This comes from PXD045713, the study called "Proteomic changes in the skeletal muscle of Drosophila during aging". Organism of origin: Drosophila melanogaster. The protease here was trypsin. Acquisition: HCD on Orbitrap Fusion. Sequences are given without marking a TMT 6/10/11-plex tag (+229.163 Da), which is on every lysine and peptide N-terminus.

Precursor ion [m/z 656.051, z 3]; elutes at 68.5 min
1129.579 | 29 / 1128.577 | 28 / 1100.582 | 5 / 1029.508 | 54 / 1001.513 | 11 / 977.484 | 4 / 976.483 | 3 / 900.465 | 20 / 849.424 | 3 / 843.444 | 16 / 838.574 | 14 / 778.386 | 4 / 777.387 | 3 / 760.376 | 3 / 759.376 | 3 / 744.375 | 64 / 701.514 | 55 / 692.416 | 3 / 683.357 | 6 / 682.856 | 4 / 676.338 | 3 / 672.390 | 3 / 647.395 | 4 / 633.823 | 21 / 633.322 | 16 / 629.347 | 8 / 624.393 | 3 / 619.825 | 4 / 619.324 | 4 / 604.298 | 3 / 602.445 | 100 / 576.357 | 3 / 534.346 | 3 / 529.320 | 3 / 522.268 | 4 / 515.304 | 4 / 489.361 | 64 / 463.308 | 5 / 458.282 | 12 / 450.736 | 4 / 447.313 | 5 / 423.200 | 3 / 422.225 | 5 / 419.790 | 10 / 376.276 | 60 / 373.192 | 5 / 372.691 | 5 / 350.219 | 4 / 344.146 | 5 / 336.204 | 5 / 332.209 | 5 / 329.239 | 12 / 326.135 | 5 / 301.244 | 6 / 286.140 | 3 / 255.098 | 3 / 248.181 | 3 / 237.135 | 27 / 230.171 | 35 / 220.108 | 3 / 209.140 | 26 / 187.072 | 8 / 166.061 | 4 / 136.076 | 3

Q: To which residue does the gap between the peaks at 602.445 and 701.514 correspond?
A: Spacing 99.069 -> valine (V), residue mass 99.068.

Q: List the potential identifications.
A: VEGNDVGEVHVILK - secure

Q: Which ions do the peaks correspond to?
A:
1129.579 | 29 [b9+ isotope] / 1128.577 | 28 [b9+] / 1100.582 | 5 [a9+] / 1029.508 | 54 [b8+] / 1001.513 | 11 [a8+] / 977.484 | 4 [?] / 976.483 | 3 [?] / 900.465 | 20 [b7+] / 849.424 | 3 [?] / 843.444 | 16 [b6+] / 838.574 | 14 [y5+] / 778.386 | 4 [?] / 777.387 | 3 [?] / 760.376 | 3 [?] / 759.376 | 3 [?] / 744.375 | 64 [b5+] / 701.514 | 55 [y4+] / 692.416 | 3 [?] / 683.357 | 6 [b11++ isotope] / 682.856 | 4 [b11++] / 676.338 | 3 [?] / 672.390 | 3 [?] / 647.395 | 4 [?] / 633.823 | 21 [b10++ isotope] / 633.322 | 16 [b10++] / 629.347 | 8 [b4+] / 624.393 | 3 [?] / 619.825 | 4 [?] / 619.324 | 4 [?] / 604.298 | 3 [?] / 602.445 | 100 [y3+] / 576.357 | 3 [?] / 534.346 | 3 [?] / 529.320 | 3 [?] / 522.268 | 4 [?] / 515.304 | 4 [b3+] / 489.361 | 64 [y2+] / 463.308 | 5 [?] / 458.282 | 12 [b2+] / 450.736 | 4 [?] / 447.313 | 5 [?] / 423.200 | 3 [int(GEVH)] / 422.225 | 5 [?] / 419.790 | 10 [y5++] / 376.276 | 60 [y1+] / 373.192 | 5 [?] / 372.691 | 5 [?] / 350.219 | 4 [int(HVI)] / 344.146 | 5 [?] / 336.204 | 5 [int(VHV)] / 332.209 | 5 [?] / 329.239 | 12 [b1+] / 326.135 | 5 [?] / 301.244 | 6 [a1+] / 286.140 | 3 [int(VGE)] / 255.098 | 3 [?] / 248.181 | 3 [?] / 237.135 | 27 [int(VH)] / 230.171 | 35 [whole tag] / 220.108 | 3 [?] / 209.140 | 26 [int(VH-CO)] / 187.072 | 8 [int(EG)] / 166.061 | 4 [?] / 136.076 | 3 [?]

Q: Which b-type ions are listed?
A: b1, b2, b3, b4, b5, b6, b7, b8, b9, b10 and b11.

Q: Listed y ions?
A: y1, y2, y3, y4 and y5.

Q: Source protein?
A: U4/U6.U5 small nuclear ribonucleoprotein 27 kDa protein (ytr, Q8I7W6), residues 160 to 173.